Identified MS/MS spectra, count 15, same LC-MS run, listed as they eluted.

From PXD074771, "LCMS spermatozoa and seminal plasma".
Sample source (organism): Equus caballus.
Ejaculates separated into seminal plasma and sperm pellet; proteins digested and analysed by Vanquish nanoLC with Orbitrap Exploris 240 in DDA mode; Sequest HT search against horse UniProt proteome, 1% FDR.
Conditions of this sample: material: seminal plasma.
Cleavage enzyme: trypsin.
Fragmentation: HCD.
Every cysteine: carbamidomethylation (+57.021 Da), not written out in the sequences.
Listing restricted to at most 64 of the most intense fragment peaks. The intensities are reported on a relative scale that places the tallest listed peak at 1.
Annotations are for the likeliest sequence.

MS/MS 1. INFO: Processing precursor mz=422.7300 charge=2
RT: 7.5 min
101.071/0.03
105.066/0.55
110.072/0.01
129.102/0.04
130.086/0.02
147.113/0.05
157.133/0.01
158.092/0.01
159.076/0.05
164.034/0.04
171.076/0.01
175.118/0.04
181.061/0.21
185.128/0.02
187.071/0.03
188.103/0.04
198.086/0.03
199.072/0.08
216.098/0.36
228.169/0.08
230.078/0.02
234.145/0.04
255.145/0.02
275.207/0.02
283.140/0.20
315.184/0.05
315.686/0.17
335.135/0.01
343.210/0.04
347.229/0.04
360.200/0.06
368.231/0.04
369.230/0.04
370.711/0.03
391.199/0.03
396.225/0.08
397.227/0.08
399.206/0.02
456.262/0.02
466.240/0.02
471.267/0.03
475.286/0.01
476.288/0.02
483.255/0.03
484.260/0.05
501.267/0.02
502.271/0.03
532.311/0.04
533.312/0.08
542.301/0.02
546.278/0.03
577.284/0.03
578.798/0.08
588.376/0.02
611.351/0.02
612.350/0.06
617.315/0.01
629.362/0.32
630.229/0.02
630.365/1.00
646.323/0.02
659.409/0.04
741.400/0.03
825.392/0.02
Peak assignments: 216.098 b(2), 629.362 y(6), 283.140 int(QPG), 396.225 int(PGQL), 199.072 b(2)-17, 315.184 y(6)^2, 147.113 y(1), 532.311 y(5), 129.102 y(1)-18, 347.229 y(3), 234.145 y(2), 188.103 a(2), 101.071 imm(Q), 198.086 b(2)-18, 483.255 int(PGQLS), 130.086 y(1)-17, 611.351 y(6)-18, 475.286 y(4)
Best candidate: SQPGQLSK [99%]
PTMs: none

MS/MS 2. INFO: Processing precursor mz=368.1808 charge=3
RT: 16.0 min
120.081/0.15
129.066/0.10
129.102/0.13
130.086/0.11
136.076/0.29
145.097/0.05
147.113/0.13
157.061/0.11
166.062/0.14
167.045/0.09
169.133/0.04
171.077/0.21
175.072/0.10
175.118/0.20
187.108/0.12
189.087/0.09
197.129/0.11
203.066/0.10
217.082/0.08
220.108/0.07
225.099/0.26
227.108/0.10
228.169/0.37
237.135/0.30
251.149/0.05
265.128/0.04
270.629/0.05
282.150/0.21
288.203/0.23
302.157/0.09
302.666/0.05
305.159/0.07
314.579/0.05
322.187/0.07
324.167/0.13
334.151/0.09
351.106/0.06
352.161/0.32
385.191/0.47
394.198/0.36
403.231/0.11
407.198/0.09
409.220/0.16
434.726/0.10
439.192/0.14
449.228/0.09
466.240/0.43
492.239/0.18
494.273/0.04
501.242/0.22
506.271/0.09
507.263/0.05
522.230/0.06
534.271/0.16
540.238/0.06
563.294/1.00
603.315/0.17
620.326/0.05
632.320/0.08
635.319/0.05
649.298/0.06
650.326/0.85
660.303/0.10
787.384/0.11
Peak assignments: 563.294 y(5), 650.326 y(6), 385.191 y(7)-18^2, 466.240 y(4), 394.198 y(7)^2, 352.161 int(DVH), 237.135 int(VH), 225.099 int(HS), 501.242 y(9)^2, 282.150 y(5)^2, 175.118 y(1), 492.239 y(9)-18^2, 409.220 y(3), 120.081 imm(F), 439.192 int(DVHS), 324.167 int(VHS), 787.384 y(7), 227.108 b(4)^2, 434.726 y(8)-18^2, 189.087 a(2), 217.082 b(2), 632.320 y(6)-18, 322.187 y(2), 305.159 y(2)-17, 522.230 b(5)-18, 540.238 b(5), 270.629 b(5)^2
Best candidate: TDVHSPGSFR [99%]
PTMs: none | Protein's organism: Equus caballus

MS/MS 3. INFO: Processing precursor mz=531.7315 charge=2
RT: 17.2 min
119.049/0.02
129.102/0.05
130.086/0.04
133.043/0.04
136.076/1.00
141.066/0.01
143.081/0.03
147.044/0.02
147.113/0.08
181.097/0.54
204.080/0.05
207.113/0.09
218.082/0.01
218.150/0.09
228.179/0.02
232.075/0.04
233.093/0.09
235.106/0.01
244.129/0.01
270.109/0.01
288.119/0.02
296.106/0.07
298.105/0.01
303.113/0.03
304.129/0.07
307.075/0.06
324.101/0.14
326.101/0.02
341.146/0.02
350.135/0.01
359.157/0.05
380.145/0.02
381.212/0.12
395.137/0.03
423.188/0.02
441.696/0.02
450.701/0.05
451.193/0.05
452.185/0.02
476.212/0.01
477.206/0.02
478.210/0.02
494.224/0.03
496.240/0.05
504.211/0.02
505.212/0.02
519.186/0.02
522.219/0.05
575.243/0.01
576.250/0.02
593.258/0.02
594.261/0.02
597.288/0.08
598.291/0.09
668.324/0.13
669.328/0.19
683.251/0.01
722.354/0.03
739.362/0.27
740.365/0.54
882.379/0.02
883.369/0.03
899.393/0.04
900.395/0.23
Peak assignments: 136.076 imm(Y), 739.362 y(7), 324.101 b(2), 668.324 y(6), 381.212 y(3), 207.113 int(YA-28), 218.150 y(2), 147.113 y(1), 597.288 y(5), 296.106 a(2), 496.240 y(4), 359.157 int(AATD), 204.080 int(CA-28), 129.102 y(1)-18, 899.393 y(8), 130.086 y(1)-17, 133.043 imm(C(cam)), 232.075 int(CA), 395.137 b(3), 303.113 int(CAA), 143.081 int(AA), 288.119 int(ATD), 380.145 int(TDY), 235.106 int(YA), 244.129 int(AAT), 350.135 int(DYA), 270.109 int(ATD-18)
Best candidate: YCAATDYAK [99%]
PTMs: only the fixed ones

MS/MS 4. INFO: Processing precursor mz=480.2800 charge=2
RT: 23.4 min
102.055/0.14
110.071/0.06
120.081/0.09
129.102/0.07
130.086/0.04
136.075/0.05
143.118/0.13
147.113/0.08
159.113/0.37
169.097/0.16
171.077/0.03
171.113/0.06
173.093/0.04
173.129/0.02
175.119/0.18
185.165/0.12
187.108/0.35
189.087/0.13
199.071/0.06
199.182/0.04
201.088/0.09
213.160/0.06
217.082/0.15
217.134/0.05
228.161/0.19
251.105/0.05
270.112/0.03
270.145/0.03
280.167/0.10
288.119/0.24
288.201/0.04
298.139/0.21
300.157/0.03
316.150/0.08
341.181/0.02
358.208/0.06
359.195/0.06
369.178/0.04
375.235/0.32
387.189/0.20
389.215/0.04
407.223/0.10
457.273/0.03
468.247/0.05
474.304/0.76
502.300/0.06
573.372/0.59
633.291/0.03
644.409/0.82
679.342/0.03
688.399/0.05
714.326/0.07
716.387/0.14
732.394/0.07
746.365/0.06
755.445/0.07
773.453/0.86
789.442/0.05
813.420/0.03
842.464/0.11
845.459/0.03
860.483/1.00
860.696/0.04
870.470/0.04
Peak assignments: 860.483 y(8), 773.453 y(7), 644.409 y(6), 474.304 y(4), 573.372 y(5), 159.113 a(2), 187.108 b(2), 375.235 y(3), 288.119 int(SEA), 298.139 b(3)-18, 387.189 b(4), 175.119 y(1), 169.097 b(2)-18, 217.082 int(SE), 102.055 imm(E), 189.087 int(SE-28), 201.088 int(EA), 316.150 b(3), 755.445 y(7)-18, 199.071 int(SE-18), 358.208 y(3)-17, 468.247 b(5)-18, 369.178 b(4)-18, 288.201 y(2), 173.093 int(EA-28), 457.273 y(4)-17, 300.157 int(EAV)
Best candidate: VSEAVVSIR [99%]
PTMs: none | Protein's organism: Equus caballus
Likely co-fragmented peptide: GLTSVINQK [z=2] - 147.113 y(1), 171.113 b(2), 359.195 b(4), 389.215 y(3), 502.300 y(4), 688.399 y(6), 789.442 y(7)

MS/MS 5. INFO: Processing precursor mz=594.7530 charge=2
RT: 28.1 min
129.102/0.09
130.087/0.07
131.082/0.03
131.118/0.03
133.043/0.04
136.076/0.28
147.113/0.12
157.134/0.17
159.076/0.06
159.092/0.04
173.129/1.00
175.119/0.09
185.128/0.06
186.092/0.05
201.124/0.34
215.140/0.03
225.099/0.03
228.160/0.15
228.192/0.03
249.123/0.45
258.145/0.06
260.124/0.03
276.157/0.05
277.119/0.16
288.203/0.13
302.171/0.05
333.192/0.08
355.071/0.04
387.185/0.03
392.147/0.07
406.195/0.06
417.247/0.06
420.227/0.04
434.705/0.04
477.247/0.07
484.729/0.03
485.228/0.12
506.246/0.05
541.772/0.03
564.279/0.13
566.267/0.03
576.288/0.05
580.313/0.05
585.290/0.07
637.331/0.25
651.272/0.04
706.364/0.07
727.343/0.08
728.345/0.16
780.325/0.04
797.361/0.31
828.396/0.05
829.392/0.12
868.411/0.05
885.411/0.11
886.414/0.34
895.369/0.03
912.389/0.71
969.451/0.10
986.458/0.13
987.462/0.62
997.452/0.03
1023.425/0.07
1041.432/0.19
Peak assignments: 912.389 y(7), 249.123 a(2), 797.361 y(6), 136.076 imm(Y), 637.331 y(5), 1041.432 y(8), 277.119 b(2), 288.203 y(2), 175.119 y(1), 392.147 b(3), 1023.425 y(8)-18, 417.247 y(3), 406.195 int(YEL), 580.313 y(4), 133.043 imm(C(cam)), 895.369 y(7)-17
Best candidate: FEDCGYELR [99%]
PTMs: only the fixed ones | Protein's organism: Equus caballus

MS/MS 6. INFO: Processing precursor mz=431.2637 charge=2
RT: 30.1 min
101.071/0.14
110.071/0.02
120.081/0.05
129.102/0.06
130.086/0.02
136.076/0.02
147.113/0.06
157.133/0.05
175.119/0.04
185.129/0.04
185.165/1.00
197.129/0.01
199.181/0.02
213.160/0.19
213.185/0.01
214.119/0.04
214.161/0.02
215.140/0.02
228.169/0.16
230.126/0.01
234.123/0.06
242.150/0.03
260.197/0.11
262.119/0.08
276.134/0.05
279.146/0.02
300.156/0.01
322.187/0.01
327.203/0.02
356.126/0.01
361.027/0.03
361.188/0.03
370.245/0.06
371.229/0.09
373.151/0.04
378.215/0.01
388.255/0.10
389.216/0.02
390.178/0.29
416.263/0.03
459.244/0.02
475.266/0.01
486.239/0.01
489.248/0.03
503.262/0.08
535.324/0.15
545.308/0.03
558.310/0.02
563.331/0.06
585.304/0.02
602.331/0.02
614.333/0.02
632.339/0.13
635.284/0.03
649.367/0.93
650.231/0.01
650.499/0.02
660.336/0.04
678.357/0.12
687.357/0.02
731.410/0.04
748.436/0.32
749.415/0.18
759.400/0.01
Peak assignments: 185.165 a(2), 649.367 y(5), 748.436 y(6), 390.178 int(NFQ), 213.160 b(2), 535.324 y(4), 101.071 imm(Q), 632.339 y(5)-17, 260.197 y(2), 388.255 y(3), 371.229 y(3)-17, 262.119 int(NF), 503.262 int(NFQL), 370.245 y(3)-18, 234.123 int(NF-28), 129.102 y(1)-18, 147.113 y(1), 276.134 int(FQ), 120.081 imm(F), 214.119 int(VN), 731.410 y(6)-17, 489.248 int(VNFQ), 361.188 int(VNF), 242.150 int(QL), 130.086 y(1)-17, 602.331 b(5), 327.203 b(3), 585.304 b(5)-17, 389.216 int(FQL)
Best candidate: LVNFQLK [99%]
PTMs: none | Protein's organism: Equus caballus

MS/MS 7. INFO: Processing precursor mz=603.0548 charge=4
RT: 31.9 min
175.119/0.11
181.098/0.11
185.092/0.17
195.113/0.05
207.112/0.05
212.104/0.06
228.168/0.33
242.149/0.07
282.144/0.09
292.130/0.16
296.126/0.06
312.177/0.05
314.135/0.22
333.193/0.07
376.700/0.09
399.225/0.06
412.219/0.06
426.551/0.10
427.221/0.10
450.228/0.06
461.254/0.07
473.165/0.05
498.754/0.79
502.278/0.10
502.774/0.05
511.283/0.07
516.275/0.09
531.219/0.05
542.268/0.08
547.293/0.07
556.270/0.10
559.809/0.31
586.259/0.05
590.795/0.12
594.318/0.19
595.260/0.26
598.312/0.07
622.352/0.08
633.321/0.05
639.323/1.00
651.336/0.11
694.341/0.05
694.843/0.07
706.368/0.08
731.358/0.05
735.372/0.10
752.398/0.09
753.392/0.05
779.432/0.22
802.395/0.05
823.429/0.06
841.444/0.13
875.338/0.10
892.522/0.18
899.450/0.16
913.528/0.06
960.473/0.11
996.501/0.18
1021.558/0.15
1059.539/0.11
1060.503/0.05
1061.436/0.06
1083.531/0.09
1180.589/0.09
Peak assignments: 639.323 y(12)^2, 498.754 y(9)^2, 996.501 y(9), 185.092 int(PS), 292.130 int(YQ), 899.450 y(8), 841.444 b(8), 590.795 y(11)^2, 175.119 y(1), 426.551 y(12)^3, 556.270 b(5), 1083.531 y(10), 1180.589 y(11), 282.144 b(3)-17, 752.398 b(7)-18, 542.268 y(10)^2, 242.149 b(2), 694.843 y(13)-17^2, 823.429 b(8)-18, 450.228 y(8)^2, 195.113 int(PP), 731.358 y(6), 694.341 y(13)-18^2, 312.177 y(2), 802.395 y(7)
Best candidate: IQGQELTAYQPPSPPAQSGFHR [99%]
PTMs: none | Protein's organism: Equus caballus

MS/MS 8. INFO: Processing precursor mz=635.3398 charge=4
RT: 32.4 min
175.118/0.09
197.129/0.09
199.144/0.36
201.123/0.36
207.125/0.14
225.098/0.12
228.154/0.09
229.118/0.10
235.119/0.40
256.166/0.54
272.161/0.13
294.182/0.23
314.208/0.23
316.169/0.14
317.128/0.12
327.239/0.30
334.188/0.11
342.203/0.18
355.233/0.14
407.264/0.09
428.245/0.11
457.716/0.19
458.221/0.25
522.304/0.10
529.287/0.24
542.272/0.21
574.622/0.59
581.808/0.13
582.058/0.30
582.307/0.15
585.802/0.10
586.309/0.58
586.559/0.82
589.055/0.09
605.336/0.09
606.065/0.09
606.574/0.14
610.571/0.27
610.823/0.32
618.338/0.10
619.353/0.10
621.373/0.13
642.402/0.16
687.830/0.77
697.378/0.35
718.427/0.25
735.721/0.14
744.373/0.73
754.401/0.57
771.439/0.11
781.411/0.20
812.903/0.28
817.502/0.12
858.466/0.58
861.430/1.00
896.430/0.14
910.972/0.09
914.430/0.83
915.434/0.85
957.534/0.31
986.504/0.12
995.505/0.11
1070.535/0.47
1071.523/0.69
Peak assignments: 861.430 y(15)^2, 586.559 y(21)^4 M+1, 687.830 y(12)^2, 744.373 y(13)^2, 574.622 y(15)^3, 586.309 y(21)^4, 610.823 y(22)^4 M+1, 812.903 y(14)^2, 610.571 y(22)^4, 718.427 b(7), 542.272 y(14)^3, 781.411 y(21)^3, 735.721 y(20)^3, 316.169 y(5)^2, 272.161 int(SLA), 817.502 b(8), 334.188 b(3), 619.353 int(PHSLAL), 605.336 b(6), 910.972 y(16)^2, 197.129 b(2), 175.118 y(1)
Best candidate: VPHSLALVPHLGQLCVADRENGR [90%]
PTMs: only the fixed ones

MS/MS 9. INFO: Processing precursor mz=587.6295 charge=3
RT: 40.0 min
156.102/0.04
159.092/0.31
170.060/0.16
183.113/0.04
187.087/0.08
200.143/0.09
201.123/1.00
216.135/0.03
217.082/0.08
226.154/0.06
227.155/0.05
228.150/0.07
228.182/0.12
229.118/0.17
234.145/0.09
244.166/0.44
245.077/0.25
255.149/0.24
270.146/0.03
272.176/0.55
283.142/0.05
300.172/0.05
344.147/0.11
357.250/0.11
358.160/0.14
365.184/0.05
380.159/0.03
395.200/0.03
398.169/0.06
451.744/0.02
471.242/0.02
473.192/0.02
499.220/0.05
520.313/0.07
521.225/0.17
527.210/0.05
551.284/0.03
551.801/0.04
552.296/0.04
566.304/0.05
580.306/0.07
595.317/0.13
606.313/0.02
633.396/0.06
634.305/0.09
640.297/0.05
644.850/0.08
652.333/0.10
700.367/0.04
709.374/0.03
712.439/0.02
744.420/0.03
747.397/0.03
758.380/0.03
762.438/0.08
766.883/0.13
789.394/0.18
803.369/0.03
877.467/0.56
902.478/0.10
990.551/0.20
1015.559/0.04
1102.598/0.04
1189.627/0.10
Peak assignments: 201.123 a(2), 789.394 y(7), 229.118 b(2), 358.160 int(IDE), 595.317 y(11)^2, 766.883 y(14)^2, 344.147 b(3), 902.478 y(8), 1189.627 y(11), 652.333 y(6), 234.145 y(2), 644.850 y(12)^2, 365.184 y(3), 700.367 y(13)-18^2, 1102.598 y(10), 551.801 y(10)^2, 1015.559 y(9), 551.284 y(5), 216.135 y(2)-18, 709.374 y(13)^2, 395.200 y(7)^2, 758.380 y(14)-17^2, 473.192 b(4), 451.744 y(8)^2
Best candidate: DIDEVSSLLHTSVMSK [99%]
PTMs: none | Protein's organism: Equus caballus

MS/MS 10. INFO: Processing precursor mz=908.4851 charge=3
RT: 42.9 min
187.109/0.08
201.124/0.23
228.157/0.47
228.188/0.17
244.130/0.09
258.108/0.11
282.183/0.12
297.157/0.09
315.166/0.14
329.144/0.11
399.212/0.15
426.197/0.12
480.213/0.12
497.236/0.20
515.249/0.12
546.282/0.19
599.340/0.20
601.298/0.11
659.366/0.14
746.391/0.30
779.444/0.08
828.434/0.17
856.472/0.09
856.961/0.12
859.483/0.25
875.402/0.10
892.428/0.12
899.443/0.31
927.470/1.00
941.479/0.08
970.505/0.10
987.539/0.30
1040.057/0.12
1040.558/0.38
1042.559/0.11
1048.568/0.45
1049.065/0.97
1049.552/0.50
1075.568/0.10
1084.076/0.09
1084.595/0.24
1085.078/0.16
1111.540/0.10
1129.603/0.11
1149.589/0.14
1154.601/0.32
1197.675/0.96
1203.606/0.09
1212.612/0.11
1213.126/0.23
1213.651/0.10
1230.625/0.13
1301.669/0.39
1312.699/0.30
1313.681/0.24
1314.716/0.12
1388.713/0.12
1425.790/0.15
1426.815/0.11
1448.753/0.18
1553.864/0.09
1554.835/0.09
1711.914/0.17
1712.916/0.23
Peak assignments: 1049.065 y(19)^2 M+1, 1197.675 y(10), 1048.568 y(19)^2, 1312.699 y(11), 746.391 y(6), 987.539 y(8), 859.483 y(7), 201.124 b(2), 1712.916 y(15) M+1, 599.340 y(10)^2, 546.282 y(4), 1711.914 y(15), 399.212 y(3), 1425.790 y(12), 315.166 int(SVGA), 659.366 y(5), 1040.057 y(19)-17^2, 282.183 b(3)-18, 329.144 int(GAEA), 258.108 int(GAE), 1212.612 y(23)^2, 970.505 y(8)-17, 1075.568 y(20)-17^2, 244.130 int(SVG), 1553.864 y(13), 1203.606 y(23)-18^2, 1084.076 y(20)^2, 856.472 y(15)^2
Best candidate: ISVGAEAPSTVGTQLDPIQLSIFSHR [99%]
PTMs: none | Protein's organism: Equus caballus

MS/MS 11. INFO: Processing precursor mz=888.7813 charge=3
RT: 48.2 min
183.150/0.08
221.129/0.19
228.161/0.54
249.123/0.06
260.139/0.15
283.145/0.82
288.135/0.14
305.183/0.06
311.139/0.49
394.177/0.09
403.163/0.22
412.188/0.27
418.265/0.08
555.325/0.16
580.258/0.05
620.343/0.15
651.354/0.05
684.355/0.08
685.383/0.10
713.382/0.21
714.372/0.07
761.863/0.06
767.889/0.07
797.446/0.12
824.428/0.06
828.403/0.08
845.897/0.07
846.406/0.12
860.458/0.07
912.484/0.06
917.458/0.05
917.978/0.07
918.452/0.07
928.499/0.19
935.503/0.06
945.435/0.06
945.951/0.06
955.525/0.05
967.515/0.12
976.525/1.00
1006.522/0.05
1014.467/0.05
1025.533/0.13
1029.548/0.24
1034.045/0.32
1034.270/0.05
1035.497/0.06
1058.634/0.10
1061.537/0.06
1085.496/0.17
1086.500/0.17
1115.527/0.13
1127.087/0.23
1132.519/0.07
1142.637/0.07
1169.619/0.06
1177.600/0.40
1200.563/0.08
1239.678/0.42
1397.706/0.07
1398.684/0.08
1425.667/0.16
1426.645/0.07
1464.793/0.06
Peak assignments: 976.525 y(17)^2, 283.145 a(2), 311.139 b(2), 1239.678 y(11), 1177.600 y(20)^2, 1034.045 y(18)^2, 412.188 b(3), 1029.548 y(9), 1127.087 y(19)^2, 403.163 int(TWD), 928.499 y(8), 221.129 int(FT-28), 555.325 y(5), 1425.667 b(11), 620.343 y(11)^2, 260.139 int(TW-28), 288.135 int(TW), 1025.533 y(18)-17^2, 1115.527 b(18)-17^2, 967.515 y(17)-18^2, 797.446 y(7), 394.177 b(3)-18, 1200.563 b(9), 684.355 y(6), 418.265 y(4), 1142.637 y(10), 249.123 int(FT), 305.183 y(3), 1464.793 y(13), 761.863 b(12)^2, 580.258 b(4)-18
Best candidate: YFTWDPSRFPQPLTMLEHLASK [99%]
PTMs: none | Protein's organism: Equus caballus

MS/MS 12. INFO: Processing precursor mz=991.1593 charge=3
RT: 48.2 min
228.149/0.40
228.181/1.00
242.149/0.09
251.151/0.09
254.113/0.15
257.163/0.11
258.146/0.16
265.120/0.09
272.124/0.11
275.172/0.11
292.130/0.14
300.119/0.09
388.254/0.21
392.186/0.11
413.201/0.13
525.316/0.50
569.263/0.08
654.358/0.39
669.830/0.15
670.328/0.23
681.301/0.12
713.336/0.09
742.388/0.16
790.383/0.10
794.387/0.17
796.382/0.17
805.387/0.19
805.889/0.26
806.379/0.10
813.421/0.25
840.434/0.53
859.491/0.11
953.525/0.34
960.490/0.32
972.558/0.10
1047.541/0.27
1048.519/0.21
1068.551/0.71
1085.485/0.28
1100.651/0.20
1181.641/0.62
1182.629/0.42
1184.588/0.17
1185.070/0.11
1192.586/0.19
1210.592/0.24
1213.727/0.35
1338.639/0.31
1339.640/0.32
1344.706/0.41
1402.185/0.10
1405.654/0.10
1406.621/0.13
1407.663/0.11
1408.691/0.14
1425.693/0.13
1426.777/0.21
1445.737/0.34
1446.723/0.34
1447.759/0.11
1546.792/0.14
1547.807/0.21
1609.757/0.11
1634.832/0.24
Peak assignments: 1068.551 y(8), 1181.641 y(9), 840.434 y(6), 525.316 y(4), 1344.706 y(10), 654.358 y(5), 953.525 y(7), 1445.737 y(11), 1339.640 b(12) M+1, 960.490 b(9), 1338.639 b(12), 1047.541 b(10), 805.889 b(15)-17^2, 813.421 b(8), 1210.592 b(11), 670.328 b(12)^2 M+1, 1547.807 y(12) M+1, 388.254 y(3), 1192.586 b(11)-18, 805.387 b(15)-18^2, 258.146 y(2)-17, 742.388 b(7), 669.830 b(12)^2, 292.130 int(YQ), 1546.792 y(12), 1425.693 b(13), 1407.663 b(13)-18, 275.172 y(2), 257.163 y(2)-18, 1609.757 b(15)-18, 713.336 b(13)^2, 242.149 b(3), 265.120 int(TY), 251.151 int(LH)
Best candidate: GLASYLHAFSYQSTTYLDLWEHLQK [99%]
PTMs: none

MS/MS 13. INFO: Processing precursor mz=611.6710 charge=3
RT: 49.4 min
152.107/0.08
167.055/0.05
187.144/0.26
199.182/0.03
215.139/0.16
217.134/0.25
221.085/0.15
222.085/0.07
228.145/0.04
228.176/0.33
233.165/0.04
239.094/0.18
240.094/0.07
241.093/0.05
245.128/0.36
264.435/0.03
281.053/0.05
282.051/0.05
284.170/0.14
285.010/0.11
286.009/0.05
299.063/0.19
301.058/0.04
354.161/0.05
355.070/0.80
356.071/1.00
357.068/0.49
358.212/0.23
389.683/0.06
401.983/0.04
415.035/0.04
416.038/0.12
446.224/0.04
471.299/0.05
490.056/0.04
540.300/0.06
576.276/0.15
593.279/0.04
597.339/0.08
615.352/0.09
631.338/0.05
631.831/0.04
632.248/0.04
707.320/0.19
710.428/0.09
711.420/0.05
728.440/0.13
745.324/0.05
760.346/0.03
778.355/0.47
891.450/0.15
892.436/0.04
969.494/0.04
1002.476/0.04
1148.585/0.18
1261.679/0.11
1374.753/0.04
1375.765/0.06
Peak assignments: 778.355 y(6), 187.144 a(2), 358.212 int(PFI), 707.320 y(5), 1148.585 y(10), 215.139 b(2), 576.276 y(4), 891.450 y(7), 284.170 y(2), 1261.679 y(11), 615.352 int(PFILGS), 1375.765 y(12) M+1, 389.683 y(6)^2, 631.338 y(11)^2, 471.299 int(PFIL), 354.161 y(5)^2, 1374.753 y(12), 446.224 y(7)^2, 760.346 y(6)-18
Best candidate: LTPFILGSLIAMYEHK [99%]
PTMs: none

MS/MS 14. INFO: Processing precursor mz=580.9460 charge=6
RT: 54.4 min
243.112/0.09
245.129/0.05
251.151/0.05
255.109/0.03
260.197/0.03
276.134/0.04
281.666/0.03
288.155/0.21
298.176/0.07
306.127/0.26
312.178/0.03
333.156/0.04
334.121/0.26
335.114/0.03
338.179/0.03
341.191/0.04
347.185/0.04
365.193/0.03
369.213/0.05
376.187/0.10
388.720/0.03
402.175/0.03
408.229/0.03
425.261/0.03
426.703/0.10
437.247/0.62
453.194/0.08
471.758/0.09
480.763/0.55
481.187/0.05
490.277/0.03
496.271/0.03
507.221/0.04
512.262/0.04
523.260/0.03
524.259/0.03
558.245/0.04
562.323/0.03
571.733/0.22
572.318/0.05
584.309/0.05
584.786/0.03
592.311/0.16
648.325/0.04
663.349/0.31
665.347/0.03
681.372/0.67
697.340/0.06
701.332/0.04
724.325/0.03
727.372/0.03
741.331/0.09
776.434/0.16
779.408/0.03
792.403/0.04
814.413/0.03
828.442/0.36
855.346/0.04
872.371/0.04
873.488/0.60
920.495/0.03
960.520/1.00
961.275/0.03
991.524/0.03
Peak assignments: 741.331 b(6), 697.340 y(17)^3, 251.151 b(2), 347.185 b(3)-18, 648.325 y(16)^3, 872.371 b(7), 792.403 y(13)^2, 855.346 b(7)-17, 512.262 b(4), 365.193 b(3), 281.666 y(4)^2, 425.261 y(3), 496.271 y(8)^2, 562.323 y(4), 408.229 y(3)-17, 991.524 y(8), 312.178 y(2), 920.495 y(7)
Best candidate: HLNFNDMFQPFFDMIHQAQQAMNLHLHR [90%]
PTMs: none | Protein's organism: Equus caballus

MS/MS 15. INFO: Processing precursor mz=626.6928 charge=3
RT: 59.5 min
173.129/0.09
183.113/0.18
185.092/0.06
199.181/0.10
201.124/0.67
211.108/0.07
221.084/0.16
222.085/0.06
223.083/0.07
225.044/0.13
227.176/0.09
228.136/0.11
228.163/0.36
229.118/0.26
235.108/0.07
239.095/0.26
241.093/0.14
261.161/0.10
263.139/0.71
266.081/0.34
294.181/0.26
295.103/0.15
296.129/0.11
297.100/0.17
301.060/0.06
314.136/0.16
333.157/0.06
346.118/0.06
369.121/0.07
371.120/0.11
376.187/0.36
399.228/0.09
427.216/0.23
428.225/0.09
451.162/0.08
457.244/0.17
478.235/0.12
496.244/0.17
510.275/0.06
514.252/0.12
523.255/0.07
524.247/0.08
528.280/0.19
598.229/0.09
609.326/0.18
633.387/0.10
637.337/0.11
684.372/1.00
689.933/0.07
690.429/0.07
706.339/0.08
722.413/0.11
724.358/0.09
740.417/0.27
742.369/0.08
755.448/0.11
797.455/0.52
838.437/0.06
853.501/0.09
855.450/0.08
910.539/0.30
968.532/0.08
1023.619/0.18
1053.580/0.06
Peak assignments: 684.372 y(6), 201.124 a(2), 797.455 y(7), 910.539 y(8), 294.181 y(2), 229.118 b(2), 427.216 int(PSEI), 528.280 y(4), 1023.619 y(9), 457.244 y(3), 314.136 int(PSE), 514.252 int(PSEIS), 228.136 int(GVA), 399.228 y(7)^2, 724.358 b(7)-18, 855.450 b(8), 968.532 b(9), 742.369 b(7), 211.108 b(2)-18
Best candidate: EVPSEISILLLGVAYFK [99%]
PTMs: none